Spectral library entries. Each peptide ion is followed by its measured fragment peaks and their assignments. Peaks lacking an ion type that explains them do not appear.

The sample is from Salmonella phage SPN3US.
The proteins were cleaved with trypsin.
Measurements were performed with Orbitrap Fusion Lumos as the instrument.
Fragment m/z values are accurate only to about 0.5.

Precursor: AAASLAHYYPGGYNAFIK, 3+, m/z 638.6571
110.23; 37 "immonium H"
115.16; 91 "a2"
120.16; 38 "immonium F"
129.14; 48 "y1-H2O"
136.14; 65 "immonium Y"
143.10; 89 "b2"
147.13; 34 "y1"
214.22; 35 "b3"
260.22; 28 "y2"
273.14; 13 "a4"
301.18; 22 "b4"
407.28; 22 "y3"
478.32; 12 "y4"
483.89; 46 "y9 2+"
592.29; 19 "y5"
622.33; 22 "b7"
715.44; 24 "y12 2+"
785.44; 30 "b8"
812.41; 15 "y7"
851.03; 15 "y15 2+"
869.39; 43 "y8"
870.34; 12 "y8 13C"
886.44; 20 "y16 2+"
948.38; 22 "b9"
966.43; 100 "y9"
967.40; 21 "y9 13C"
ID confidence: high, 99%

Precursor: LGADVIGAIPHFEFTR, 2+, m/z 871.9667
171.18; 10 "b2"
175.15; 4 "y1"
242.13; 11 "b3"
276.13; 2 "y2"
339.16; 5 "b4-H2O"
357.12; 32 "b4"
423.17; 8 "y3"
428.25; 26 "a5"
438.22; 4 "b5-H2O"
456.19; 23 "b5"
457.17; 3 "b5 13C"
541.31; 5 "a6"
552.24; 6 "y4"
553.15; 2 "y4 13C"
569.30; 4 "b6"
598.27; 5 "a7"
608.31; 2 "b7-H2O"
626.31; 3 "b7"
679.32; 4 "b8-H2O"
697.37; 8 "b8"
699.28; 6 "y5"
810.32; 2 "b9"
836.46; 6 "y6"
916.38; 8 "y7-NH3"
933.35; 100 "y7"
934.47; 12 "y7 13C"
1046.45; 17 "y8"
1047.47; 2 "y8 13C"
1117.43; 10 "y9"
1174.48; 55 "y10"
1175.48; 8 "y10 13C"
1287.54; 22 "y11"
1288.46; 4 "y11 13C"
ID confidence: high, 99%